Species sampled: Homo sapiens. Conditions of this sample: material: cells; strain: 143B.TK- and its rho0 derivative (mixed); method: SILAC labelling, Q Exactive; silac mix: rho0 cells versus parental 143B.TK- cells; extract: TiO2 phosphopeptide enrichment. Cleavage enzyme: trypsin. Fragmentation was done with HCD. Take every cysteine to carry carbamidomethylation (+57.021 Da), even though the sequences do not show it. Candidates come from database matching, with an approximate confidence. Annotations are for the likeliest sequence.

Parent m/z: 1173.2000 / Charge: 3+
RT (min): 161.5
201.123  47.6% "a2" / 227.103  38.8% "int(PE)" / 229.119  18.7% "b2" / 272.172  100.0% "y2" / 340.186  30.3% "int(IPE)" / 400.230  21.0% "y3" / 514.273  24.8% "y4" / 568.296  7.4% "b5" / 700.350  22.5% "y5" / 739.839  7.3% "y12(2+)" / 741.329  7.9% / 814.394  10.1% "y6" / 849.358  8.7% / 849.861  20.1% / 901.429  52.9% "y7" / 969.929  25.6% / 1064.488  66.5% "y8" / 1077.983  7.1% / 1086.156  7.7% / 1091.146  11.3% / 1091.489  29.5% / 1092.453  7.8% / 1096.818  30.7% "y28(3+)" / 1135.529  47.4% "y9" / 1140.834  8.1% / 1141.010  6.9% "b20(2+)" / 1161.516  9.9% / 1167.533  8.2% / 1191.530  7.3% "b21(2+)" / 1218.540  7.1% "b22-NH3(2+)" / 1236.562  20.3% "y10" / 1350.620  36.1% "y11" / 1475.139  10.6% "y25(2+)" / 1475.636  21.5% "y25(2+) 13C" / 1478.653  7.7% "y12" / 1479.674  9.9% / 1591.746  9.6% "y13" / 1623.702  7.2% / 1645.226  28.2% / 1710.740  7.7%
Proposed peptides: {"DIPELPEREEGEGEESELQNTAYSNWNQPR isolated at M+1": 0.90}
Chemical formula: C148H222N42O58
Theoretical neutral mass: 3515.5713 Da
Bonds covered: 14 of 29
Species: Homo sapiens